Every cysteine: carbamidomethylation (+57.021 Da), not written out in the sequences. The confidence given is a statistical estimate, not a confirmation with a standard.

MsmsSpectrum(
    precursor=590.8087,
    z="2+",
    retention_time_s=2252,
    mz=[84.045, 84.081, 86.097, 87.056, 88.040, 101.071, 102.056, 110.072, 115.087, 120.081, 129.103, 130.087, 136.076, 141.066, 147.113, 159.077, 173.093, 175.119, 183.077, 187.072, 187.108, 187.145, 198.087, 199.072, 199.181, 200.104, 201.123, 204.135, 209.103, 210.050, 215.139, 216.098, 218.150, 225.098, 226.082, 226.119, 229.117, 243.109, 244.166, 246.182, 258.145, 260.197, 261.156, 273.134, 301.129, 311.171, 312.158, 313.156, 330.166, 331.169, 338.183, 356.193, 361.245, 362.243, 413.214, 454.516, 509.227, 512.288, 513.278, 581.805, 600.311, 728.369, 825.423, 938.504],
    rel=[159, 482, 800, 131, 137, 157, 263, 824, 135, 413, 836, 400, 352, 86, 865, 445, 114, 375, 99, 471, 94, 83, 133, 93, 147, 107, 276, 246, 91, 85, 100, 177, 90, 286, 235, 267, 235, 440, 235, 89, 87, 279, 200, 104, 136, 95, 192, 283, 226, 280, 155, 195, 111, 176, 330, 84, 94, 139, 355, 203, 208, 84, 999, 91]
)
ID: QNLPQSPPGSR
Certainty: 99%
Modified residues: none; Molecular formula: C49H81N17O17; Calculated monoisotopic mass: 1179.5996 Da; Precursor error: +2.7 ppm; Matched intensity: 32%; Bond coverage: 6 of 10; Species: Caenorhabditis elegans; Order taken from the database: Q1-N2, P7-S10
Assigned peaks:
84.05  imm. Q-17
86.10  imm. L/I
87.06  imm. N
101.07  a(1)
175.12  y(1)
225.10  b(2)-18
226.08  b(2)-17
243.11  b(2)
338.18  b(3)-18
356.19  b(3)
413.21  y(8)(2+)
513.28  y(5)
581.81  parent-18(2+)
600.31  y(6)
728.37  y(7)
825.42  y(8)
938.50  y(9)

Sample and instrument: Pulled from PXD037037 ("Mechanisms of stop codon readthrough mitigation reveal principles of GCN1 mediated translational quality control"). Species in the dataset: Caenorhabditis elegans and Homo sapiens. Protease: trypsin. Acquired on Q Exactive HF with HCD.